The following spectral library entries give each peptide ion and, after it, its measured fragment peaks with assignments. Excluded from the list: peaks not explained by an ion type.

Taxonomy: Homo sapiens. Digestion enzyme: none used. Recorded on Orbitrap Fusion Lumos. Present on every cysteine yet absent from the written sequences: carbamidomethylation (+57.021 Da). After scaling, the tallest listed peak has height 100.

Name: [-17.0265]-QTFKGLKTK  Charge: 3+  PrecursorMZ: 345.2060
120.081	57	imm(F)
129.102	100	y1-H2O
130.087	17	y1-NH3
147.112	15	y1
185.091	10	a2
230.149	7	y2-H2O
248.160	15	y2
273.683	7	y5++
329.217	11	y6-NH3++
337.729	4	y6++
376.254	12	y3
411.264	5	y7++
527.259	10	b5-H2O
545.271	17	b5
546.360	17	y5
1033.599	33	prec
How sure: confident, 99%

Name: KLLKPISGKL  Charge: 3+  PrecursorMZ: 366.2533
132.102	14	y1
225.159	19	b2-NH3
242.186	30	b2
260.196	16	y2
273.155	20	SGK internal
298.175	12	PIS internal
317.217	8	y3
338.242	9	b3-NH3
355.269	12	b3
386.238	10	y4-H2O
404.249	57	y4
428.286	18	y8++
483.292	31	PISGK internal
517.333	19	y5
563.389	8	b5-NH3
614.386	100	y6
724.474	9	y7-H2O
742.481	53	y7
837.553	8	b8
855.568	16	y8
How sure: probable, 95%

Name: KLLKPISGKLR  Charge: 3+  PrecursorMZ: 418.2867
175.119	14	y1
242.185	10	b2
385.747	21	y7++
449.794	16	y8++
473.318	12	y4
560.350	64	y5
562.878	10	y10++
673.435	14	y6
770.487	100	y7
1252.842	30	prec
How sure: confident, 99%